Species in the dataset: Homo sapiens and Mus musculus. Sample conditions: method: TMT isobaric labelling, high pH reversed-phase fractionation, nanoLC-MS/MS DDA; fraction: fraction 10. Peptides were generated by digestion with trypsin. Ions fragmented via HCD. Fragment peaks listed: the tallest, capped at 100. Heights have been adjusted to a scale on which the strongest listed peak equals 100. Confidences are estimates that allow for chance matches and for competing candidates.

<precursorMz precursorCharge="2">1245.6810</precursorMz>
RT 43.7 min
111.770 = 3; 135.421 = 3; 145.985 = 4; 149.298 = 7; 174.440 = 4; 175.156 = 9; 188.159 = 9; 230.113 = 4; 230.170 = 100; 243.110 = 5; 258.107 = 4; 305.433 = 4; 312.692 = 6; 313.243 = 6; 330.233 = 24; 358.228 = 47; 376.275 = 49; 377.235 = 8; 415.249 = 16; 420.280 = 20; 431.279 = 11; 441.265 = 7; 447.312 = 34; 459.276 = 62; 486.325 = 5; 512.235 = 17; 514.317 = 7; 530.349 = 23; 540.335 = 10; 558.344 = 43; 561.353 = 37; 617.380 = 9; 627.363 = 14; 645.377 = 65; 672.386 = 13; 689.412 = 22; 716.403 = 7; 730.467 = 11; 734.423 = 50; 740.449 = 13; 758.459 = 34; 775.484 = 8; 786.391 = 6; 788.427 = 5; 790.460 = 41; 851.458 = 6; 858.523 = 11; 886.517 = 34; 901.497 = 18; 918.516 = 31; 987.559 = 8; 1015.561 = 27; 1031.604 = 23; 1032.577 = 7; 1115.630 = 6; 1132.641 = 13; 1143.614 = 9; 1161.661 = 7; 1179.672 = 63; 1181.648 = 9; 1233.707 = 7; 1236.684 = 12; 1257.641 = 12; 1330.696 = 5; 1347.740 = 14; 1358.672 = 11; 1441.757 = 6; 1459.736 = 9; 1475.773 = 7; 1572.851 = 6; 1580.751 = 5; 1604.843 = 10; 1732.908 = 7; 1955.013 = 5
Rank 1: [TMT6plex]-QTVSLQEQNTTLQTQNAK[TMT6plex] - 0.99
Modifications: a TMT 6/10/11-plex tag on the N-terminus and a TMT 6/10/11-plex tag on K18
Elemental formula: C99[13C]8H182N28[15N]2O37
Monoisotopic mass: 2489.3491 Da
Mass error: -0.7 ppm
Intensity explained: 73%
Backbone bonds with an ion: 17 of 17
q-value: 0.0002
Measured neutral mass: 2489.347 Da
Residues whose order the peaks leave open: none
Interpreted peaks: 230.113 internal-QT | 230.170 cleaved tag | 243.110 internal-QN | 258.107 internal-QE | 330.233 a1 | 358.228 b1 | 376.275 y1 | 431.279 a2 | 441.265 b2-H2O | 447.312 y2 | 459.276 b2 | 530.349 a3 | 540.335 b3-H2O | 558.344 b3 | 561.353 y3 | 617.380 a4 | 627.363 b4-H2O | 645.377 b4 | 672.386 y4-NH3 | 689.412 y4 | 730.467 a5 | 740.449 b5-H2O | 758.459 b5 | 790.460 y5 | 858.523 a6 | 886.517 b6 | 901.497 y6-NH3 | 918.516 y6 | 987.559 a7 | 1015.561 b7 | 1031.604 y7 | 1115.630 y8-NH3 | 1132.641 y8 | 1143.614 b8 | 1233.707 y9 | 1236.684 precursor-H2O(2+) | 1347.740 y10 | 1441.757 b11-H2O | 1572.851 b12 | 1604.843 y12 | 1732.908 y13